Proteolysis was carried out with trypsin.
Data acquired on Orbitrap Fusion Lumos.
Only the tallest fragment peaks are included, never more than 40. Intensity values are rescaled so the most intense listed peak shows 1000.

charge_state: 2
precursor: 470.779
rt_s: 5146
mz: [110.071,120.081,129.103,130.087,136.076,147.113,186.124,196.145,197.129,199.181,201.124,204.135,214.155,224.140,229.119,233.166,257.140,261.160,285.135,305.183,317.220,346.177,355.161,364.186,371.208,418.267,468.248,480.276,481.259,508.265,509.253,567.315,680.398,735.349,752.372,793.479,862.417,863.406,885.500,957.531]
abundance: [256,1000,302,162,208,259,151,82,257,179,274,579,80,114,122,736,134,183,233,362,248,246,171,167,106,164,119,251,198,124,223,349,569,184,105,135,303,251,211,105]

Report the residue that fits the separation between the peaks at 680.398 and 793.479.
Observed 113.081, residue mass 113.084, matched to leucine or isoleucine (L/I).

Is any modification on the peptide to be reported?
The answer is no.

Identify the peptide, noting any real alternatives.
FLLSYLGK (0.99)

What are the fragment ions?
ion	m/z
y1 +K	147.11
y2 +G	204.14
y3 +L	317.22
y5 +SY	567.32
y6 +L	680.40
y7 +L	793.48
b2 +FL	261.16
y1-H2O	129.10
y1-NH3	130.09
y2-H2O	186.12
a2	233.17
internal-LS	201.12
internal-LSY-H2O	346.18
internal-LSY	364.19
F immonium	120.08
Y immonium	136.08
Probable second peptide in the scan: QLFHPEQLITGK, charge 3, m/z 470.93; its peaks: y3 305.18, y4 418.27, b6 752.37, y8 885.50